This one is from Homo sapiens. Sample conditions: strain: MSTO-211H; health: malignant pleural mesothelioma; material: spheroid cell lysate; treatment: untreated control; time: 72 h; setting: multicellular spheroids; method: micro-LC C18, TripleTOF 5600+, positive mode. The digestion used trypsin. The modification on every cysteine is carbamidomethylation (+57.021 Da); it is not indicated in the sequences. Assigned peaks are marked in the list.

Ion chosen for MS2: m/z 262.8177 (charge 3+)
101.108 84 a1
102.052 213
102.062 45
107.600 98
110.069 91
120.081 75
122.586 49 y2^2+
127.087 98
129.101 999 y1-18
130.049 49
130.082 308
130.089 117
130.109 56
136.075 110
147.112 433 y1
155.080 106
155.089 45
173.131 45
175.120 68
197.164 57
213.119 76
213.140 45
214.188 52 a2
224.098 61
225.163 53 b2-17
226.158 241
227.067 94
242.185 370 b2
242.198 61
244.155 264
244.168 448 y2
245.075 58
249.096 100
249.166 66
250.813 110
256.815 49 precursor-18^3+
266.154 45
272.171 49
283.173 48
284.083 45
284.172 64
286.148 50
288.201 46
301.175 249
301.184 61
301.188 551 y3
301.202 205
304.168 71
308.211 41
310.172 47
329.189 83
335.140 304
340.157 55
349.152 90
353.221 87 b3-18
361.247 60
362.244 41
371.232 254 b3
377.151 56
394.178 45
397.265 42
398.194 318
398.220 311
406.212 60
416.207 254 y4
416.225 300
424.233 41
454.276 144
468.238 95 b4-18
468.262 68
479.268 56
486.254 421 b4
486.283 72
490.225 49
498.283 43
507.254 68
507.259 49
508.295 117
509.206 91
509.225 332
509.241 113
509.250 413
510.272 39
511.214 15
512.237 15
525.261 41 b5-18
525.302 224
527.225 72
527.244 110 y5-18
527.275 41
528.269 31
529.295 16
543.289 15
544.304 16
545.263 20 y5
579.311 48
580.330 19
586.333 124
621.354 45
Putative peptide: KLEDGPK
Match confidence: firm
Formula: C34H59N9O12; Explained intensity: 36%; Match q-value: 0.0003; Order not shown by the fragments: K1-L2